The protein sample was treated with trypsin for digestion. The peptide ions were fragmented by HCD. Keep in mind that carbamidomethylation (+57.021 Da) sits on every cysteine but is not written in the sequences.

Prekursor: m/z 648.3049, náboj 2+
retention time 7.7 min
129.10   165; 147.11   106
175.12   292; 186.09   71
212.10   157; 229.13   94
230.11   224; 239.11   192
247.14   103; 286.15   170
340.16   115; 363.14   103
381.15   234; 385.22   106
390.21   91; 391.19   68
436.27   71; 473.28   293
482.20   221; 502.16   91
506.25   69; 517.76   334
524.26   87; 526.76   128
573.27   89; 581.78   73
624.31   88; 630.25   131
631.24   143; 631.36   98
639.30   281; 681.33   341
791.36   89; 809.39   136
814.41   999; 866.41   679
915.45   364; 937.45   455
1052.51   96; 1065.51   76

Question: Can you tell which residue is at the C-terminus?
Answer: That is arginine (R).

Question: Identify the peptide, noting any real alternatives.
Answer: DQHTPEDIGQR, probability 99%

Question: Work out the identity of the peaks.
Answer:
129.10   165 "n/a"; 147.11   106 "n/a"
175.12   292 "y1"; 186.09   71 "internal GQ"
212.10   157 "n/a"; 229.13   94 "n/a"
230.11   224 "n/a"; 239.11   192 "internal HT"
247.14   103 "n/a"; 286.15   170 "y2-NH3"
340.16   115 "n/a"; 363.14   103 "b3-H2O"
381.15   234 "b3"; 385.22   106 "n/a"
390.21   91 "n/a"; 391.19   68 "n/a"
436.27   71 "n/a"; 473.28   293 "y4"
482.20   221 "b4"; 502.16   91 "n/a"
506.25   69 "n/a"; 517.76   334 "y9-H2O++"
524.26   87 "n/a"; 526.76   128 "y9++"
573.27   89 "n/a"; 581.78   73 "y10-H2O++"
624.31   88 "n/a"; 630.25   131 "n/a"
631.24   143 "n/a"; 631.36   98 "n/a"
639.30   281 "parent-H2O++"; 681.33   341 "n/a"
791.36   89 "n/a"; 809.39   136 "n/a"
814.41   999 "y7"; 866.41   679 "n/a"
915.45   364 "y8"; 937.45   455 "n/a"
1052.51   96 "y9"; 1065.51   76 "n/a"